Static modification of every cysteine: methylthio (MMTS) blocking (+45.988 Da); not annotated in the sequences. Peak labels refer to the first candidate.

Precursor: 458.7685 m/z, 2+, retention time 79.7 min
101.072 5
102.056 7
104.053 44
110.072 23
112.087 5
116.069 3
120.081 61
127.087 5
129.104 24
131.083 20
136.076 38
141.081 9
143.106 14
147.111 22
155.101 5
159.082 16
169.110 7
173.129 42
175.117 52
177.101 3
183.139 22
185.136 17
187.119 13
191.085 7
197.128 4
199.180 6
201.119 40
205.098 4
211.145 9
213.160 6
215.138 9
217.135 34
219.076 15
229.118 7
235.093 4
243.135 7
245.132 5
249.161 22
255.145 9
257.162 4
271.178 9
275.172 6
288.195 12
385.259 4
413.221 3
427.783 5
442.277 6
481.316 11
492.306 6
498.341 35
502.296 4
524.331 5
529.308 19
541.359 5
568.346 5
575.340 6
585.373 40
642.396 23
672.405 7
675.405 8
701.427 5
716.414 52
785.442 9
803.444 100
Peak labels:
- y1, 175.117
- y4, 498.341
- y5, 585.373
- y6, 716.414
- y7, 803.444
- y2-NH3, 271.178
- y4-NH3, 481.316
- y5-NH3, 568.346
- y7-H2O, 785.442
- a2, 173.129
- int PI, 211.145
- imm M, 104.053
- imm R-NH3, 112.087
Peptide matches: {"ISMSPILR": "99%"}
Modified residues: none; Chemical formula: C40H73N11O11S; Monoisotopic mass: 915.5212 Da; Mass error: +1.4 ppm; Share of listed intensity explained: 40%; Source protein: Nucleoporin 210 (NUP210, A0A8V1A6M1); Location: 1375-1382; Organism: Gallus gallus; Order not fixed by the main ion series: P5-L7

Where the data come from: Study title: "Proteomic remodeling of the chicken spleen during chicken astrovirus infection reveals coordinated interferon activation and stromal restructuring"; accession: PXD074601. The specimen is from Gallus gallus. The sample: strain: specific-pathogen-free White Leghorn; material: spleen; time: 4 days post-infection. Protein digestion was performed with trypsin. The mass spectrometer used for acquisition was Q Exactive.